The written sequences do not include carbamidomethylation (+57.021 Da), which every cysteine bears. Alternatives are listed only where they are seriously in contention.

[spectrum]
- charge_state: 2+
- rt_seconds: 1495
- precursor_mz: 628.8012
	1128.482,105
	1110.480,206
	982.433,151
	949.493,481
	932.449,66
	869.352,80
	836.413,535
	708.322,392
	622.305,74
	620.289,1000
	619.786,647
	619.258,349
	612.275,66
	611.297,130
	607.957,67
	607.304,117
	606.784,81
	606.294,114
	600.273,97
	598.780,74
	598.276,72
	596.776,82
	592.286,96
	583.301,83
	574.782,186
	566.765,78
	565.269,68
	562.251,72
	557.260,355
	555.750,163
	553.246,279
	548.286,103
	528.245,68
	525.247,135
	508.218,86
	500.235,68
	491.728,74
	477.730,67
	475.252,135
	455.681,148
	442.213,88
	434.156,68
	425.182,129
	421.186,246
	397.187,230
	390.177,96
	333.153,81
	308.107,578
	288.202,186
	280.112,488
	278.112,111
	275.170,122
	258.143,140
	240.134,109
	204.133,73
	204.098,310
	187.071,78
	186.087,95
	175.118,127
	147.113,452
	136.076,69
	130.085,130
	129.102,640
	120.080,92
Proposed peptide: CFIKCCLQK 99%
Monoisotopic mass: 1255.5876 Da
Cleavages seen: 7 of 8
Neutral mass: 1255.588 Da
Marked peaks: 120.080 = F immonium; 129.102 = y1-H2O; 130.085 = y1-NH3; 147.113 = y1; 258.143 = y2-NH3; 275.170 = y2; 280.112 = a2; 308.107 = b2; 421.186 = b3; 434.156 = int(CCL); 475.252 = y7^2; 491.728 = b7^2; 548.286 = y4; 555.750 = b8^2; 562.251 = int(IKCC); 619.786 = precursor-H2O^2; 620.289 = precursor-NH3^2; 708.322 = y5; 836.413 = y6; 869.352 = b6; 949.493 = y7; 982.433 = b7; 1110.480 = b8

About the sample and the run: Recorded for this sample: run type: standard. MS2 fragmentation method: HCD. The sample consists of synthetic peptides.